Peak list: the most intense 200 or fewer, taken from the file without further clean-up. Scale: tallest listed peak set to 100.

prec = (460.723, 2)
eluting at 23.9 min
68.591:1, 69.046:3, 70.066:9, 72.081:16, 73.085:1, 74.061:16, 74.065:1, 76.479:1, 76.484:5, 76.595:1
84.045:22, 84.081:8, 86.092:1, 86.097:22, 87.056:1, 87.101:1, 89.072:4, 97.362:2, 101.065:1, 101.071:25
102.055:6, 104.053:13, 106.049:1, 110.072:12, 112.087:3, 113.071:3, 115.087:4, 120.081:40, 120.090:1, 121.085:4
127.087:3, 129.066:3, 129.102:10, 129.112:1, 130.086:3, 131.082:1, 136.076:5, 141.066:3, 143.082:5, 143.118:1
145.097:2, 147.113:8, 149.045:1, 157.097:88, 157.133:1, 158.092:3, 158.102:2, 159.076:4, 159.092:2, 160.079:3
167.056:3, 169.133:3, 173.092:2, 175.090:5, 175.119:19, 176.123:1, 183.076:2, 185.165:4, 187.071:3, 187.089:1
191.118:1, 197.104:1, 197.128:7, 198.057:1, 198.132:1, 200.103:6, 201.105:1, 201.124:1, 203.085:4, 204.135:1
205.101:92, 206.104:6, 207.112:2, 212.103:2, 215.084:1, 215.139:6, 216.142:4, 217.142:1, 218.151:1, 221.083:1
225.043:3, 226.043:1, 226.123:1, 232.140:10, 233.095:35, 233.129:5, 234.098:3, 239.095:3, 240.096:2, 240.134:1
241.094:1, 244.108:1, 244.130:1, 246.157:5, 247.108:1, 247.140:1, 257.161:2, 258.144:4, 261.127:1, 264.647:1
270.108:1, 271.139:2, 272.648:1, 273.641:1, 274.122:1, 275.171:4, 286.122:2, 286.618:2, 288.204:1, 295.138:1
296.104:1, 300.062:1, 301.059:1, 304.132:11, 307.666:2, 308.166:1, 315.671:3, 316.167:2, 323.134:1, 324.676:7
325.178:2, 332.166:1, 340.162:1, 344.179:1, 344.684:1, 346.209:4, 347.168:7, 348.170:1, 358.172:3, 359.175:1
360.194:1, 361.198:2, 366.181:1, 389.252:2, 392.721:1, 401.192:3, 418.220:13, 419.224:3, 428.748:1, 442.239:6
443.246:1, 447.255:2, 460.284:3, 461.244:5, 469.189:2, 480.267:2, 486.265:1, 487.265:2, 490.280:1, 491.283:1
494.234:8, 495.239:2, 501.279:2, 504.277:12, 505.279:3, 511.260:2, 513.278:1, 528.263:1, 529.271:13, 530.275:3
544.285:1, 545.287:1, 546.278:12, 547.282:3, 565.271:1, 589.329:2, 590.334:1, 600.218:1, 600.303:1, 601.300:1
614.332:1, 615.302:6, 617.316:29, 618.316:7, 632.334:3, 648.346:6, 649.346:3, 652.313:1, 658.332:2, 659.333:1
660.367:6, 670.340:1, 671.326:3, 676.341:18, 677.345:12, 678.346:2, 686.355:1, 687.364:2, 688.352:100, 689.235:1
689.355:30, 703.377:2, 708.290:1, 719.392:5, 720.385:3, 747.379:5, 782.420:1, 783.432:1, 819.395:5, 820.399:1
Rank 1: TMAAQGWR
Probability correct: 0.99
Molecular formula: C39H61N13O11S
Matched intensity: 43%
Cleavages seen: 7 of 7
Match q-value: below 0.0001
Protein: NAD-dependent epimerase/dehydratase (Pden_0492, A1AZB0)
Species: Paracoccus denitrificans
What each peak is:
175.119	y1+
361.198	y2+
418.220	y3+
546.278	y4+
273.641	y4++
617.316	y5+
688.352	y6+
819.395	y7+
233.095	b2+
304.132	b3+
158.092	y1-NH3+
401.192	y3-NH3+
671.326	y6-NH3+
215.084	b2-H2O+
286.122	b3-H2O+
74.061	a1+
205.101	a2+
271.139	int. AAQ
274.122	int. MAA
84.045	imm. Q-NH3
101.071	imm. Q
104.053	imm. M
112.087	imm. R-NH3
129.112	imm. R
159.092	imm. W
176.123	y1+ iso1
206.104	a2+ iso1
234.098	b2+ iso1
419.224	y3+ iso1
547.282	y4+ iso1
618.316	y5+ iso1
689.355	y6+ iso1
820.399	y7+ iso1

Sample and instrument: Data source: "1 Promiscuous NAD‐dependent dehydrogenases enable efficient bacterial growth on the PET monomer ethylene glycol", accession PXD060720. Organism of origin: Paracoccus denitrificans SD1. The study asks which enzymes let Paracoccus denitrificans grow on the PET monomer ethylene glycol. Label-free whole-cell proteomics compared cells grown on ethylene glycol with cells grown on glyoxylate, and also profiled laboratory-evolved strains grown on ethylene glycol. Conditions of this sample: material: cells. Digested with trypsin. Instrument: Orbitrap Exploris 480; fragmentation: HCD.